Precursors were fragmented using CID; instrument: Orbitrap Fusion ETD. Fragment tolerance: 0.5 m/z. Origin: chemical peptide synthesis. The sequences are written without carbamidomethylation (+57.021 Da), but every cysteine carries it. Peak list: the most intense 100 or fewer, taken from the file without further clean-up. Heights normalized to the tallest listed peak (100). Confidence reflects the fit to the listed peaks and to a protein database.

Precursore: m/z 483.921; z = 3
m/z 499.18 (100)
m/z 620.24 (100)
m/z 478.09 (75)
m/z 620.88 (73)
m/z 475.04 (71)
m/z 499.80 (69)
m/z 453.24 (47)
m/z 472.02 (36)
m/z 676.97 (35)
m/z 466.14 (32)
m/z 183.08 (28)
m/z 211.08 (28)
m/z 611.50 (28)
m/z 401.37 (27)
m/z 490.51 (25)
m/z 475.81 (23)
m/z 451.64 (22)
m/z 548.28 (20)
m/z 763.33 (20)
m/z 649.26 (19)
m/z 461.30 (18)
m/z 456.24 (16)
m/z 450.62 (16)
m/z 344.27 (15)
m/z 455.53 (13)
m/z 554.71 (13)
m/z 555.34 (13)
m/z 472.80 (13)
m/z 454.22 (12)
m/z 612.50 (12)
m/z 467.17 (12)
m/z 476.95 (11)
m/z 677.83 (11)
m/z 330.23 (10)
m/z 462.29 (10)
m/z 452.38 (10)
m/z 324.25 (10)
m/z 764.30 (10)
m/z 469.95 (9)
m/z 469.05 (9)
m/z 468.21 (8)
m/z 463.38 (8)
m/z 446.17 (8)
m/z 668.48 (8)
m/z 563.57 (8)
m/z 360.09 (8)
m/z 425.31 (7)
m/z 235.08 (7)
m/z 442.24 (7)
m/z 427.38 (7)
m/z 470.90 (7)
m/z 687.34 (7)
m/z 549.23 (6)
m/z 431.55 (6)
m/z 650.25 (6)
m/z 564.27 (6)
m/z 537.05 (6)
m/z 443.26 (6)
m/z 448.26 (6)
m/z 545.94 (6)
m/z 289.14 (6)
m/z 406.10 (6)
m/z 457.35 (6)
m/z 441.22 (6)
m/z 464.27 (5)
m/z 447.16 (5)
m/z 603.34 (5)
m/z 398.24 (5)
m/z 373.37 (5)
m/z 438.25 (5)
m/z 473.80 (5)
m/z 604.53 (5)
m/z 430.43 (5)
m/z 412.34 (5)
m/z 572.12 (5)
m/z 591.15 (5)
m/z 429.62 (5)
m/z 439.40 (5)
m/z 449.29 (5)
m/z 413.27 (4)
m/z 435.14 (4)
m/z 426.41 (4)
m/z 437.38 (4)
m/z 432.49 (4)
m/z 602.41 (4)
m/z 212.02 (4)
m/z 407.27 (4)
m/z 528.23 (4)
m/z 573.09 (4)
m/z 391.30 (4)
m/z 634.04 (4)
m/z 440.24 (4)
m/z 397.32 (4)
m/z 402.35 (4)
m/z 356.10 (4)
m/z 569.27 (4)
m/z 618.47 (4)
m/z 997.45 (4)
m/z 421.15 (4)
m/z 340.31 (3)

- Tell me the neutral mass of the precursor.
  By the relation M = (m/z − 1.00728) × 3, M is 1448.741 Da.

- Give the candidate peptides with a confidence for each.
  PLIEPHNTSTAGGR
Confidence in the match: confident
Also possible: none in contention

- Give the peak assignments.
  y3 at 289.14, y4 at 360.09, y5 at 461.30, y6 at 548.28, y7 at 649.26, y8 at 763.33, y9++ at 450.62, y10 at 997.45, y10++ at 499.18, y12++ at 620.24, y13++ at 676.97, b2 at 211.08, b3 at 324.25, b4 at 453.24, b6 at 687.34, b6++ at 344.27, b7++ at 401.37, y11-H2O++ at 554.71, a2 at 183.08, b8++ or y13+++ at 451.64, precursor-H2O+++ at 478.09, b4 M+1 at 454.22, y6 M+1 at 549.23, y7 M+1 at 650.25, y8 M+1 at 764.30

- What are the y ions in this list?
  y3, y4, y5, y6, y7, y8, y9, y10, y12 and y13.

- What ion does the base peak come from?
  The ion y10++ accounts for m/z 499.18: the last 10 residues (PHNTSTAGGR), charge 2+.

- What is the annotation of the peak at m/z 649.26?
  The ion y7 accounts for m/z 649.26: the last 7 residues (TSTAGGR), charge 1+.

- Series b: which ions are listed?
  b2, b3, b4, b6 and b7.